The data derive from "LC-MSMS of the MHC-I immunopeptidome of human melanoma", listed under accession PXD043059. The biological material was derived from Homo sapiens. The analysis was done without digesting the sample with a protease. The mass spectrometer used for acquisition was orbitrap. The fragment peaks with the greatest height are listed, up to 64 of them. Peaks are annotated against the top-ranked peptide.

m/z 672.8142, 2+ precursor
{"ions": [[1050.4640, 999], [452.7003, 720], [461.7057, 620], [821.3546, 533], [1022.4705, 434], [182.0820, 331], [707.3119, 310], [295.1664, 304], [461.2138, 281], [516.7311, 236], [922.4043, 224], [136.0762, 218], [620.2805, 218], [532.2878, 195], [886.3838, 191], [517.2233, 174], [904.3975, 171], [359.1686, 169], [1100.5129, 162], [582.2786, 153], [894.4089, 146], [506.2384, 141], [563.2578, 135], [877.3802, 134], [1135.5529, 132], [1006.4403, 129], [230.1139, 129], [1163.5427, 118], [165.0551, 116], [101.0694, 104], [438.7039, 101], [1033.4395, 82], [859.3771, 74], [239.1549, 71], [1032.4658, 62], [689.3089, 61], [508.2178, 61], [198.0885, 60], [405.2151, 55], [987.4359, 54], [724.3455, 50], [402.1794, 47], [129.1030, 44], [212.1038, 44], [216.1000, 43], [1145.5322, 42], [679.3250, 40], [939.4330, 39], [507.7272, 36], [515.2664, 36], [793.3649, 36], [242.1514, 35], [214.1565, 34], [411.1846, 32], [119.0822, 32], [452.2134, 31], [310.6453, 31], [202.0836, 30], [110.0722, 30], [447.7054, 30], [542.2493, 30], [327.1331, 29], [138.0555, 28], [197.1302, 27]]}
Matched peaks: [(182.0820, "y1"), (295.1664, "y2"), (359.1686, "b3"), (506.2384, "b4"), (563.2578, "b5"), (620.2805, "b6"), (310.6453, "b6++"), (707.3119, "b7"), (821.3546, "b8"), (411.1846, "b8++"), (922.4043, "b9"), (461.7057, "b9++"), (1050.4640, "b10"), (1163.5427, "b11"), (582.2786, "b11++"), (405.2151, "y3-H2O"), (689.3089, "b7-H2O"), (402.1794, "b8-H2O++"), (904.3975, "b9-H2O"), (452.7003, "b9-H2O++"), (1033.4395, "b10-NH3"), (516.7311, "b10-H2O++"), (517.2233, "b10-NH3++"), (1145.5322, "b11-H2O"), (793.3649, "a8"), (894.4089, "a9"), (1022.4705, "a10"), (1135.5529, "a11"), (198.0885, "int(NT-H2O)"), (202.0836, "int(SN)"), (212.1038, "int(TQ-H2O)"), (214.1565, "int(QL-CO)"), (216.1000, "int(NT)"), (230.1139, "int(TQ)"), (242.1514, "int(QL)"), (136.0762, "Y immonium")]
Call: RSDFGGSNTQLY, probability 99%
Modifications: none
Molecular formula: C57H85N17O21
Monoisotopic mass: 1343.6106 Da
Mass error: +2.4 ppm
Cleavages seen: 9 of 11
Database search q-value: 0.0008
Protein's organism: Homo sapiens
Order not fixed by the main ion series: R1-D3